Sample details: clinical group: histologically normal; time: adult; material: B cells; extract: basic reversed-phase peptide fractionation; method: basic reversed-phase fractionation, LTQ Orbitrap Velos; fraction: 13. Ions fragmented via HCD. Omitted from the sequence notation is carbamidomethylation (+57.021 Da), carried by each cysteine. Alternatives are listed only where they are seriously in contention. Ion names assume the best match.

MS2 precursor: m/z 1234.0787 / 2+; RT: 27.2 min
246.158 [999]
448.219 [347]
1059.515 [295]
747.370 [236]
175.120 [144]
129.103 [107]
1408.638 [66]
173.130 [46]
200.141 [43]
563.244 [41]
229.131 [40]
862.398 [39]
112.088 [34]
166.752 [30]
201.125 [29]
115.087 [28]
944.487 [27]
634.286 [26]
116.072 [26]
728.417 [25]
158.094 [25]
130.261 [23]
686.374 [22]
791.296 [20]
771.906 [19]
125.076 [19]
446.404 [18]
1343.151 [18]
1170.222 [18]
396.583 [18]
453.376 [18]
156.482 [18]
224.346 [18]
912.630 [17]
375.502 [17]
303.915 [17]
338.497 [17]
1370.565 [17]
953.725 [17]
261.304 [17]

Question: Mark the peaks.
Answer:
175.120: y1 +R
246.158: y2 +A
448.219: y4 +SD
563.244: y5 +D
634.286: y6 +A
747.370: y7 +L
862.398: y8 +D
1408.638: y13
201.125: b2 +SL
728.417: b7
944.487: b9 +SE
1059.515: b10 +D
158.094: y1-NH3
229.131: y2-NH3
173.130: a2
200.141: int AK
112.088: imm R-NH3

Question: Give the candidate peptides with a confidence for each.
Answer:
- SLAKGDRSEDFGVNEDLADSDAR (firm)

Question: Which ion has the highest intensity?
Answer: m/z 246.158 is assigned as y2, that is, the last 2 residues (AR), charge 1+.